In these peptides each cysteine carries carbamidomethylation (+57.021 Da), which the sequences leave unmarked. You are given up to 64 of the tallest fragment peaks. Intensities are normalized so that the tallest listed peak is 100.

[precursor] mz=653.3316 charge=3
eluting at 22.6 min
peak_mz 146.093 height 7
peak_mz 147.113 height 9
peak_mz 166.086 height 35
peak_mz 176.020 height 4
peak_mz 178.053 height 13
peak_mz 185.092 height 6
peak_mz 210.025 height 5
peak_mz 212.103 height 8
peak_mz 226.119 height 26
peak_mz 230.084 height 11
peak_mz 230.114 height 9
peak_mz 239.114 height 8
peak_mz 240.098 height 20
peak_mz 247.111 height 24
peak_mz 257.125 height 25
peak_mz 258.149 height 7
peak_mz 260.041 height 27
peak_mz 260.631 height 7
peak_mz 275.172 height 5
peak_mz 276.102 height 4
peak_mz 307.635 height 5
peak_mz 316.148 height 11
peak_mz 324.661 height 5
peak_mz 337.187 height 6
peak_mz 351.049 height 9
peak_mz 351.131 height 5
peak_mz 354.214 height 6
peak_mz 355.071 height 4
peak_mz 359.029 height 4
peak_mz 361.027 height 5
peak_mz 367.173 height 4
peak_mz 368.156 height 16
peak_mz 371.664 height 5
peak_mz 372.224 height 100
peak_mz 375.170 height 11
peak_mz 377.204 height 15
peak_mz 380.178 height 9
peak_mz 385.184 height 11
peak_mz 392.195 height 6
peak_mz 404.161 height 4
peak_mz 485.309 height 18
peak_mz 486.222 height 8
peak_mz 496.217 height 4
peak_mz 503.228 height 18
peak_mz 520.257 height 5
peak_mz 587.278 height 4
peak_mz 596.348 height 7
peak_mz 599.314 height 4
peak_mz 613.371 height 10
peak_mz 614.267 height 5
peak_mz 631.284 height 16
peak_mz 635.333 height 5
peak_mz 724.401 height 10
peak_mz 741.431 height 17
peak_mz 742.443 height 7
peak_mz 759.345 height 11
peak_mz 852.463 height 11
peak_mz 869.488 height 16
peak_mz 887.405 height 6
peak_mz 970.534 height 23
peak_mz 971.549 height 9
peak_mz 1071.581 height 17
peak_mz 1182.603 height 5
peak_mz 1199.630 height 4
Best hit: VM(+15.99)QQQQQTTQQQLPQK, 99%
PTMs: oxidation on M2; Elemental formula: C80H136N26O29S; Mass error: +2.2 ppm; Share of listed intensity explained: 57%; Measured neutral mass: 1956.973 Da; Stretches of unproven order: V1-M2
Fragment ions: 147.113 -> y1+ | 275.172 -> y2+ | 372.224 -> y3+ | 485.309 -> y4+ | 613.371 -> y5+ | 741.431 -> y6+ | 869.488 -> y7+ | 970.534 -> y8+ | 1071.581 -> y9+ | 1199.630 -> y10+ | 247.111 -> b2+ | 375.170 -> b3+ | 503.228 -> b4+ | 631.284 -> b5+ | 759.345 -> b6+ | 887.405 -> b7+ | 354.214 -> y3-H2O+ | 724.401 -> y6-NH3+ | 852.463 -> y7-NH3+ | 1182.603 -> y10-NH3+ | 212.103 -> int QT-H2O | 226.119 -> int PQ | 230.114 -> int QT | 257.125 -> int QQ | 276.102 -> int M(+15.99)Q | 385.184 -> int QQQ | 404.161 -> int M(+15.99)QQ

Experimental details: The sample material stems from Homo sapiens. Digestion was done with trypsin. Setup: Q Exactive HF, HCD.